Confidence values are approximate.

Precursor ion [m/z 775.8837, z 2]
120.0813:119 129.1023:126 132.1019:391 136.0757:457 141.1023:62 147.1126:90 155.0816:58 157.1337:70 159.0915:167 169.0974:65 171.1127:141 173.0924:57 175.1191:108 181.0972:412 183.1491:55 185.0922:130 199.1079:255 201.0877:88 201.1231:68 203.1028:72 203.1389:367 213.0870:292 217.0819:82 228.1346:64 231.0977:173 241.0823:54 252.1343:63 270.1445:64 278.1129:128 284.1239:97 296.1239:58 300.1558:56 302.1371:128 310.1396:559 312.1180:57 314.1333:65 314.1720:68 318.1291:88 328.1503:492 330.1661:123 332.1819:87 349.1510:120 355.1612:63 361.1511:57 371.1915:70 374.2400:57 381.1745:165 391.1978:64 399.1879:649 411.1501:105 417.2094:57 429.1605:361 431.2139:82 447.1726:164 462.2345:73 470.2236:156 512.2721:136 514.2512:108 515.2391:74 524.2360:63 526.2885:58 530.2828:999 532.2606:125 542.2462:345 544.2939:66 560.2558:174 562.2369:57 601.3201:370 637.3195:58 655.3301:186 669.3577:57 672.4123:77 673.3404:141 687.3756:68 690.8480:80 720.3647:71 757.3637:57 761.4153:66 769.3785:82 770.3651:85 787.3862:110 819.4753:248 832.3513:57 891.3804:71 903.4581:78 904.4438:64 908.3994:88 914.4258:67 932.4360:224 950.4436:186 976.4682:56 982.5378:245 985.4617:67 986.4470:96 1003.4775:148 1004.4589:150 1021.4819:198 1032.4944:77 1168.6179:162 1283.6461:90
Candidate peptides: {"ETTDLLNYAPTEAL": 0.99}
Modified residues: none; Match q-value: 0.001; Species: Segatella baroniae; Observed mass: 1549.753 Da; Termini: one end was not made by the enzyme
Peak labels: 132.1019: y1; 136.0757: imm. Y; 141.1023: internal-AP-CO; 169.0974: internal-AP; 171.1127: internal-PT-CO; 173.0924: internal-EA-CO; 181.0972: internal-PT-H2O; 199.1079: internal-PT; 201.0877: internal-EA; 203.1028: a2; 203.1389: y2; 213.0870: b2-H2O; 217.0819: internal-TD; 228.1346: internal-LN; 231.0977: b2; 252.1343: internal-APT-H2O; 270.1445: internal-APT; 278.1129: internal-NY; 284.1239: internal-TEA-H2O; 302.1371: internal-TEA; 310.1396: internal-PTE-H2O; 314.1333: b3-H2O; 314.1720: y3-H2O; 318.1291: internal-TTD; 328.1503: internal-PTE; 330.1661: internal-TDL; 332.1819: y3; 349.1510: internal-NYA; 391.1978: internal-LNY; 399.1879: internal-APTE; 429.1605: b4-H2O; 431.2139: internal-TTDL; 447.1726: b4; 462.2345: internal-LNYA; 512.2721: y5-H2O; 530.2828: y5; 532.2606: a5; 542.2462: b5-H2O; 560.2558: b5; 601.3201: y6; 655.3301: b6-H2O; 673.3404: b6; 769.3785: b7-H2O; 787.3862: b7; 932.4360: b8-H2O; 950.4436: b8; 1003.4775: b9-H2O; 1004.4589: b9-NH3; 1021.4819: b9

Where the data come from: Sampled organism(s): Segatella baroniae B14. The sample: strain: B14; material: cells; medium: M2-B. The proteins underwent trypsin digestion. Acquisition details: instrument Q Exactive HF, fragmentation HCD.